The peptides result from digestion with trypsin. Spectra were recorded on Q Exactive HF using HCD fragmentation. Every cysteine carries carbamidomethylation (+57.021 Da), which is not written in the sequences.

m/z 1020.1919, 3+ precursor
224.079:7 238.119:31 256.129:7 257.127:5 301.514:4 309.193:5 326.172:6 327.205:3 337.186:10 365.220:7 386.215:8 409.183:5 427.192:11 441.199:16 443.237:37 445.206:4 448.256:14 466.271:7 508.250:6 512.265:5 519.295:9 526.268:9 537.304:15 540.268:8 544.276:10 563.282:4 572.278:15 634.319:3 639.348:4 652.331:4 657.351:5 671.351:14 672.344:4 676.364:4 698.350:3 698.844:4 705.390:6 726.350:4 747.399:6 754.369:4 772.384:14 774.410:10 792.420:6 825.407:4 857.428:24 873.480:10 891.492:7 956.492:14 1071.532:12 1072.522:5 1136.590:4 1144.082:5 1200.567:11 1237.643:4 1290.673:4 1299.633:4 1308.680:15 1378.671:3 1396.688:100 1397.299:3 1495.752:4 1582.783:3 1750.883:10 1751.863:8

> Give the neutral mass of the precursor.
Result 3057.554 Da; calc: (m/z − 1.00728) × 3.

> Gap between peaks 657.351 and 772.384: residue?
That is a gap of 115.033, so it matches aspartate (D) (residue mass 115.027).

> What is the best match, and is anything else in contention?
STAGGAVLDPPGLTAPASVPVEDVWVEGPGGR
Confidence: 99%

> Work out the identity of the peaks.
int(PAS-H2O) at 238.119, int(PAS) at 256.129, int(AGGA) at 257.127, int(LDP) at 326.172, int(PPGL) at 365.220, y4 at 386.215, b6-H2O at 427.192, int(PVED) at 441.199, y5 at 443.237, b6 at 445.206, b7-H2O at 526.268, int(PPGLTA) at 537.304, int(PVEDV) at 540.268, b7 at 544.276, y6 at 572.278, b8-H2O at 639.348, b8 at 657.351, y7 at 671.351, y13++ at 698.844, int(PVEDVW) at 726.350, b9-H2O at 754.369, b9 at 772.384, y8 at 857.428, y9 at 956.492, y10 at 1071.532, b13 at 1136.590, y23++ at 1144.082, y11 at 1200.567, b14 at 1237.643, b15-H2O at 1290.673, y12 at 1299.633, b15 at 1308.680, y13-H2O at 1378.671, y13 at 1396.688, y14 at 1495.752, y15 at 1582.783, y17 at 1750.883

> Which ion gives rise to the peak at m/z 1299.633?
The signal at m/z 1299.633 is annotated y12: the last 12 residues (VEDVWVEGPGGR), charge 1+.